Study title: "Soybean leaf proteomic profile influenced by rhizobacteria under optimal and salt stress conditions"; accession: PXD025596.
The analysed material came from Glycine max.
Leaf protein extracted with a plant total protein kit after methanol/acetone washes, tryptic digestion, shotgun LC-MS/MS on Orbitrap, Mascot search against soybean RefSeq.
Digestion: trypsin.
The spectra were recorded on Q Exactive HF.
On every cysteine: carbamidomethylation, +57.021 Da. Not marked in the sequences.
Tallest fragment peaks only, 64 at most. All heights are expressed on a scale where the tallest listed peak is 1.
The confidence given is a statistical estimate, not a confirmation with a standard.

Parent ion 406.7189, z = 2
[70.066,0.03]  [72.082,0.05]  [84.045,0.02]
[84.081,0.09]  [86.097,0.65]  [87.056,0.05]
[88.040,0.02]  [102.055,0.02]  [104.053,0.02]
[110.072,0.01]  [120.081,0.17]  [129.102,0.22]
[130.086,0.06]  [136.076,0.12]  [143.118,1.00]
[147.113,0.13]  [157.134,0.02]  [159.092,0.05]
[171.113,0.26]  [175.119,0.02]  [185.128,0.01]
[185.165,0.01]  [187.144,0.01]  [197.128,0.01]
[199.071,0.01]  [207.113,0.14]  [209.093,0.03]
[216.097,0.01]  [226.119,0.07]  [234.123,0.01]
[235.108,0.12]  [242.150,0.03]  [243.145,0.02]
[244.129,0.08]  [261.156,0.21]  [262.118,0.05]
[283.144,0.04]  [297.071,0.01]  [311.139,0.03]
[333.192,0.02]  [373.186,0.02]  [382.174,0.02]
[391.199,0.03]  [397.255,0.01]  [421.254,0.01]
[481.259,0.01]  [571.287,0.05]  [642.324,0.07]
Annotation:
84.081 → immonium K-NH3
86.097 → immonium L/I
87.056 → immonium N
120.081 → immonium F
129.102 → y1-H2O
130.086 → y1-NH3
136.076 → immonium Y
143.118 → a2
147.113 → y1
157.134 → internal-LA-CO
171.113 → b2
185.128 → internal-LA
207.113 → internal-AY-CO
234.123 → internal-FN-CO
235.108 → internal-AY
242.150 → b3
243.145 → y2-H2O
244.129 → y2-NH3
261.156 → y2
262.118 → internal-FN
283.144 → internal-YF-CO
311.139 → internal-YF
382.174 → internal-AYF
391.199 → y3-NH3
571.287 → y4
642.324 → y5
Sequence: GLAYFNK
Chance of being right: 0.90
Runners-up: none close
Modifications: none
Formula: C39H57N9O10
Calculated monoisotopic mass: 811.4228 Da
Precursor error: +0.5 ppm
Share of listed intensity explained: 88%
Measured neutral mass: 811.423 Da
Residues the ladder does not order: G1-L2, Y4-F5